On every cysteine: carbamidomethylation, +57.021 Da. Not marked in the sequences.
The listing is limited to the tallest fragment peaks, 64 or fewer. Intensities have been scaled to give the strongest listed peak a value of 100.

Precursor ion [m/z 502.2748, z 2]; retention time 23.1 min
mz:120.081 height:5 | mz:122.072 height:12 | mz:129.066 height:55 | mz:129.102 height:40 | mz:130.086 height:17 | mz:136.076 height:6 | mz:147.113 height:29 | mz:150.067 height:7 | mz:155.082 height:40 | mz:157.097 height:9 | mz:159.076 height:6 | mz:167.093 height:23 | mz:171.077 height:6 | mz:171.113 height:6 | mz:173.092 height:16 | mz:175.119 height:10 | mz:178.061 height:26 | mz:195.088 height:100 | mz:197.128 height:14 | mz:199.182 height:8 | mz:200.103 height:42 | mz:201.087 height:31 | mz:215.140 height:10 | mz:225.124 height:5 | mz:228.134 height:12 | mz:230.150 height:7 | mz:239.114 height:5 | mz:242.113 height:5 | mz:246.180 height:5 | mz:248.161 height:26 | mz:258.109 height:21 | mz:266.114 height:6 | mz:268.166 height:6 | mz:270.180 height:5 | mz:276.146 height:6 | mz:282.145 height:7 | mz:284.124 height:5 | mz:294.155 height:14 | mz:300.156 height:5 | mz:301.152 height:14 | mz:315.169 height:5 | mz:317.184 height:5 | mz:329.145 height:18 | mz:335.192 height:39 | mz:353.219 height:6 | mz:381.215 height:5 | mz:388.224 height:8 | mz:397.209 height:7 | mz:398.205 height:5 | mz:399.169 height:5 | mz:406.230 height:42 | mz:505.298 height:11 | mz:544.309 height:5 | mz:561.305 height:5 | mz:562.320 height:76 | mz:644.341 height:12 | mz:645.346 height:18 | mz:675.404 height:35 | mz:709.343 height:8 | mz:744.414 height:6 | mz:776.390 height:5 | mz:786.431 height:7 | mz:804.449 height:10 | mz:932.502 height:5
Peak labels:
* 129.066 = b2
* 129.102 = y1-18
* 130.086 = y1-17
* 147.113 = y1
* 157.097 = internal-GV
* 159.076 = internal-AS
* 171.113 = internal-IG
* 173.092 = internal-AE-28
* 200.103 = b3
* 201.087 = internal-AE
* 228.134 = internal-GVA
* 230.150 = y2-18
* 248.161 = y2
* 258.109 = internal-GAE
* 270.180 = internal-IGV
* 282.145 = internal-EIG-18
* 300.156 = internal-EIG
* 301.152 = a4
* 317.184 = y3-18
* 329.145 = b4
* 335.192 = y3
* 406.230 = y4
* 505.298 = y5
* 544.309 = y6-18
* 562.320 = y6
* 675.404 = y7
* 786.431 = y8-18
* 804.449 = y8
* 932.502 = y10
Leading candidate: AGAEIGVASTK, probability 99%
Chemical formula: C42H74N12O16; Calculated monoisotopic mass: 1002.5346 Da; Precursor mass error: +0.5 ppm; Cleavages seen: 10 of 10; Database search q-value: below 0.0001; Protein: Glutamine--fructose-6-phosphate aminotransferase [isomerizing] (glmS, B4F0F0); Species: Proteus mirabilis; Observed mass: 1002.535 Da; Order taken from the database: none

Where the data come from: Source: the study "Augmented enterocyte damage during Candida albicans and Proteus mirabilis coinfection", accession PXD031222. The study's record names Candida albicans and Proteus mirabilis HI4320. Experimental condition: strain: HI4320; medium: KBM cell culture medium; treatment: none (unconditioned medium); time: 5 h. The peptides result from digestion with trypsin. The mass spectrometer was Q Exactive HF.